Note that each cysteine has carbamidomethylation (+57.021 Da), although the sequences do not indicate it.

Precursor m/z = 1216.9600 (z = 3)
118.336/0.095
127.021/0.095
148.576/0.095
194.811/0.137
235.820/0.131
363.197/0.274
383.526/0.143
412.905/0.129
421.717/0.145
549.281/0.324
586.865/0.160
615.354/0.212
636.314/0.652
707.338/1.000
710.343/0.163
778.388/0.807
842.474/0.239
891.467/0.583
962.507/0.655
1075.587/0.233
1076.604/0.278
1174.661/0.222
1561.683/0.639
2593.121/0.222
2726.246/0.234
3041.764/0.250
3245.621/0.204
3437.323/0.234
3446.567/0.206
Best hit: EYTAEIMFESFNVPGLYIAVQAVLALAASWTSR isolated at M+1 (confidence 0.90)
PTMs: none
Explained intensity: 64%
Backbone bonds with an ion: 10 of 32
Protein: Actin-related protein 3 (ACTR3, P61158)
Position in protein: 124-156
Organism: Homo sapiens
Precursor neutral mass: 3647.858 Da (M+1 peak)
Order not fixed by the main ion series: E1-I6, M7-V13, P14-A22, T31-R33
Explained peaks: 707.34 (b6), 778.39 (y7), 962.51 (y9), 636.31 (y5), 1561.68 (b13), 891.47 (y8), 549.28 (y4), 363.20 (y3), 1075.59 (y10), 1174.66 (y11), 615.35 (int(PGLYIA))

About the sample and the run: The sample analysed here came from Homo sapiens. Peptides were produced with trypsin as the protease. Fragmentation by HCD.